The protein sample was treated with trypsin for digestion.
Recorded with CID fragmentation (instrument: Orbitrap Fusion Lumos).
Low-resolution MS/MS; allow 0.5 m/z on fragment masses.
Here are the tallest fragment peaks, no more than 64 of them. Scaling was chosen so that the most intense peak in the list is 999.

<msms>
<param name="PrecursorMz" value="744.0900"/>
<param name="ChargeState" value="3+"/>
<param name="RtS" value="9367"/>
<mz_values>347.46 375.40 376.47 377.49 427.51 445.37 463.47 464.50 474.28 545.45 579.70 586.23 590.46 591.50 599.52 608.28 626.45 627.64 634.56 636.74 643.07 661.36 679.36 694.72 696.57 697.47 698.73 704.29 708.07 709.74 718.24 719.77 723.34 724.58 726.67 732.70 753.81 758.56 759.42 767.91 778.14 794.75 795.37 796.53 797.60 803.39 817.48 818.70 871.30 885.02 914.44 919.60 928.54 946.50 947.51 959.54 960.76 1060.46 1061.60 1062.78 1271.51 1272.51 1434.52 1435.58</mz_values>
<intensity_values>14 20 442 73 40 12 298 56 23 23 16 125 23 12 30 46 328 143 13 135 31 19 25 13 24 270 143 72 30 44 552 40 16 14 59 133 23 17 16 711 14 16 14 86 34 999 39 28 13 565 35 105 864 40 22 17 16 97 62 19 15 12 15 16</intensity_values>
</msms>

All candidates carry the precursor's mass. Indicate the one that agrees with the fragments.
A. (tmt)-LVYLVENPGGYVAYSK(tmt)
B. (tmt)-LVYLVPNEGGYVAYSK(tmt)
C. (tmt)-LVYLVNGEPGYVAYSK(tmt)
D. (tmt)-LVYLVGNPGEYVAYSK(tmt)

Best fit: A
b and y ions matched: 14 for A, 11 for B, 10 for C and 10 for D.

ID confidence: 0.99
Annotation: [(376.47, "y1"), (463.47, "y2"), (626.45, "y3"), (697.47, "y4"), (796.53, "y5"), (586.23, "y9²⁺"), (643.07, "y10²⁺"), (817.48, "b5"), (946.50, "b6"), (1060.46, "b7"), (636.74, "b10²⁺"), (718.24, "b11²⁺"), (767.91, "b12²⁺"), (803.39, "b13²⁺"), (679.36, "y4-H2O"), (698.73, "y11-H2O²⁺ or y11-NH3²⁺"), (377.49, "y1 13C"), (464.50, "y2 13C"), (627.64, "y3 13C"), (797.60, "y5 13C"), (947.51, "b6 13C"), (1061.60, "b7 13C")]